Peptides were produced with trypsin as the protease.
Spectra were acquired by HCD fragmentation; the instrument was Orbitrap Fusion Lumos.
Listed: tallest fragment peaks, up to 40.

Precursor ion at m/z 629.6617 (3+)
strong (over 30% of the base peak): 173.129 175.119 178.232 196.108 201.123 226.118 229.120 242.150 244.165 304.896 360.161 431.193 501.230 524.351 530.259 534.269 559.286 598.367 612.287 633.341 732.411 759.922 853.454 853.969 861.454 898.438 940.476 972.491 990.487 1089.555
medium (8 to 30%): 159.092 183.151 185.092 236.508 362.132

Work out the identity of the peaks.
175.119 [y1 +R]; 534.269 [y4 +DIM]; 633.341 [y5 +V]; 732.411 [y6 +V]; 861.454 [y7 +E]; 990.487 [y8 +E]; 1089.555 [y9 +V]; 242.150 [b2 +LQ]; 972.491 [y8-18]; 360.161 [internal DIM]

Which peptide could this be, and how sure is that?
- LQQTQAQVEEVVDIMR (0.99)

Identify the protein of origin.
Vesicle-associated membrane protein 1 (Vamp1, Q62442), residues 34 to 49.

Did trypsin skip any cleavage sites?
Missed cleavages: none.

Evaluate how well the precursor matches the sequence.
theoretical_mz=629.6595; error=+3.4 ppm.